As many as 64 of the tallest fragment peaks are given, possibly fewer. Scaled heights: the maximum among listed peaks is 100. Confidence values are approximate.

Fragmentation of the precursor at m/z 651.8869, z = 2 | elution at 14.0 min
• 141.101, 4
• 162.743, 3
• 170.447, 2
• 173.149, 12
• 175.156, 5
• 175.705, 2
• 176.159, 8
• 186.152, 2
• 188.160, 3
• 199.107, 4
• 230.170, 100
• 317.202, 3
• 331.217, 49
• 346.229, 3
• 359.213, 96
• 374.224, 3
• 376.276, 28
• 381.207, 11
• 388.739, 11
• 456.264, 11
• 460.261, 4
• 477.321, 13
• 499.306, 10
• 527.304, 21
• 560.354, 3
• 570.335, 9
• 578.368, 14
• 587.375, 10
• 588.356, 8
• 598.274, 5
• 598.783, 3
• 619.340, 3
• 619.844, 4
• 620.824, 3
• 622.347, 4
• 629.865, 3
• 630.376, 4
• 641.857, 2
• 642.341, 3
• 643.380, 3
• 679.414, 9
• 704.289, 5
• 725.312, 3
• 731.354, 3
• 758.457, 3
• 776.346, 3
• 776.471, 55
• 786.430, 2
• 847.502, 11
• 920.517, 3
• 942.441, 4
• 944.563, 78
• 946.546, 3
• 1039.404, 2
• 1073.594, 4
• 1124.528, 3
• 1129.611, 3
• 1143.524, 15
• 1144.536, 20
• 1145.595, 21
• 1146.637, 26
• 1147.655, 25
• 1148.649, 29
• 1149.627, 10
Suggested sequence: [TMT6plex]-EPAPTTTK[TMT6plex]
Confidence in the match: high
PTMs: a TMT 6/10/11-plex tag on the N-terminus and a TMT 6/10/11-plex tag on K8 | Formula: C52[13C]8H101N11[15N]2O18 | Calculated monoisotopic mass: 1301.7597 Da | Matched intensity: 62% | Bond coverage: 7 of 7 | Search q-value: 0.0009
Fragment annotation:
internal PT 199.107
intact tag 230.170
a1 331.217
b1 359.213
y1 376.276
y5(2+) 388.739
b2 456.264
y2 477.321
a3 499.306
b3 527.304
y3-H2O 560.354
y3 578.368
p-NH3(2+) 643.380
y4 679.414
y5-H2O 758.457
y5 776.471
y6 847.502
y7 944.563

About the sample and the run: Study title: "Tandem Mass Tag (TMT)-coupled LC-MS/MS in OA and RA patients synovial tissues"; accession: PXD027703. Derived from Homo sapiens. The sample: run type: fraction series; material: synovial tissue; mixed groups: rheumatoid arthritis pools and osteoarthritis pools; extract: high pH reversed-phase peptide fraction. The proteins were cleaved with trypsin. The peptide ions were fragmented by HCD; the mass spectrometer was Q Exactive.